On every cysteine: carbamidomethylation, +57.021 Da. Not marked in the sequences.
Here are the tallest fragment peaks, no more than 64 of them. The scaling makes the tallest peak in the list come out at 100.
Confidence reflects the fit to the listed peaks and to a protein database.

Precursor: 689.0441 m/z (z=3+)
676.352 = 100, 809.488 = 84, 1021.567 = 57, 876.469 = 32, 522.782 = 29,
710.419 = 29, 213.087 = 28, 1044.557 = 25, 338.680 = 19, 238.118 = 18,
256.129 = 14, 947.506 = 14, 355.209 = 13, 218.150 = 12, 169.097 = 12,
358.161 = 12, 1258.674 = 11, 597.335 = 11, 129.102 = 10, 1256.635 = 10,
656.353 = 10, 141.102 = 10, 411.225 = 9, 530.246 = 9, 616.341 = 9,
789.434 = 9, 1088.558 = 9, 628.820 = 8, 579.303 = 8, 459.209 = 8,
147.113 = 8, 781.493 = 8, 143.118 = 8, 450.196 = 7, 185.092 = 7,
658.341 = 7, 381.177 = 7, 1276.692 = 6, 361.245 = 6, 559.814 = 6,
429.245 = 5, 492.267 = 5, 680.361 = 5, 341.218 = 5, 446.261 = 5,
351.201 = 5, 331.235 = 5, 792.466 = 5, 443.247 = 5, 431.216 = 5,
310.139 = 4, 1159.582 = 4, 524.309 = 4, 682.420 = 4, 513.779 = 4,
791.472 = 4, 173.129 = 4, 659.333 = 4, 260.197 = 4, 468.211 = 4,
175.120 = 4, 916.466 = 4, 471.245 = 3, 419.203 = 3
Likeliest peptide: KGPINSLVPDPASIPSHHAK
Estimated probability: 99%
Mods: none | Elemental formula: C92H149N27O27 | Neutral mass: 2064.110 Da | Residues whose order the peaks leave open: K1-S6
Assignments:
ion	m/z
y1-H2O	129.10
y1	147.11
b2-NH3	169.10
int. PS	185.09
int. PD	213.09
y2	218.15
int. PAS-H2O	238.12
int. PAS	256.13
int. PDP	310.14
y6++	338.68
y3	355.21
int. PDPA	381.18
int. PSHH	459.21
int. PDPAS	468.21
y4	492.27
y10-H2O++	513.78
y10++	522.78
int. PSHHA	530.25
b11++	559.81
y5	579.30
b6	597.34
y12++	628.82
y6-H2O	658.34
y6	676.35
a7	682.42
b7	710.42
a8	781.49
y7	789.43
b8-H2O	791.47
b8-NH3	792.47
b8	809.49
y8	876.47
y9	947.51
b10	1021.57
y10	1044.56
y11	1159.58
y12	1256.64
b13-H2O	1258.67
b13	1276.69

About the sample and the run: Conditions of this sample: organism: Metallosphaera javensis; material: whole cells; treatment: none (host monoculture). The digest was prepared with trypsin. Fragmentation by HCD; spectra measured on Orbitrap Exploris 480.